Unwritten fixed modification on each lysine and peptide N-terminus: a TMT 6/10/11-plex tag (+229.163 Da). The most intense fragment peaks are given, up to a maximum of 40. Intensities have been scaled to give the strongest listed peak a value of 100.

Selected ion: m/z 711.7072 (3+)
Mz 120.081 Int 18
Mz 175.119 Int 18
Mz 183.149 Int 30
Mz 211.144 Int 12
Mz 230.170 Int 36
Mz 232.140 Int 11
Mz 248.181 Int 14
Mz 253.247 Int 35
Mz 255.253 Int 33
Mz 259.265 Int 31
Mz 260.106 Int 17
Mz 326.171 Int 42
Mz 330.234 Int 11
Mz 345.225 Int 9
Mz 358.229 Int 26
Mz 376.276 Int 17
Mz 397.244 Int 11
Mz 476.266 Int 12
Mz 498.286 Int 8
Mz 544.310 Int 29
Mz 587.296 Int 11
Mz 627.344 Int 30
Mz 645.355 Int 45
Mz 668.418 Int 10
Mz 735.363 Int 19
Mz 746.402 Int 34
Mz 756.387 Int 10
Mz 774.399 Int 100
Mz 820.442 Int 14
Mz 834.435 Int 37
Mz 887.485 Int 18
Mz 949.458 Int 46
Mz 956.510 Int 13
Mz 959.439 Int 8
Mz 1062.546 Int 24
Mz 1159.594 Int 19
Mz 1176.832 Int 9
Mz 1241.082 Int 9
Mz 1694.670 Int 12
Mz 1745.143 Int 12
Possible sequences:
1. GAWTELSPLDVMQMLGR (secure, 99%)
Modified residues: only the fixed ones; Formula: C91[13C]4H154N23[15N]O27S2; Precursor mass error: +1.7 ppm; Backbone bonds with an ion: 14 of 16; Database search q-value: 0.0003; Neutral mass: 2132.100 Da; Order not fixed by the main ion series: G1-A2, M12-Q13
Peak assignments: 175.119 y1, 183.149 PL-CO internal, 211.144 PL internal, 230.170 tag ion, 232.140 y2, 260.106 MQ internal, 326.171 PLD internal, 330.234 a2, 345.225 y3, 358.229 b2, 476.266 y4, 544.310 b3, 587.296 y5-NH3, 627.344 b4-H2O, 645.355 b4, 735.363 y6, 746.402 a5, 756.387 b5-H2O, 774.399 b5, 834.435 y7, 887.485 b6, 949.458 y8, 956.510 b7-H2O, 1062.546 y9, 1159.594 y10

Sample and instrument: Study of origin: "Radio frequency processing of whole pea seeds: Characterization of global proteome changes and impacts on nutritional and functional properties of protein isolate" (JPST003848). Source species: Lathyrus oleraceus subsp. oleraceus. Enzyme: trypsin. Acquisition instrument: Q Exactive.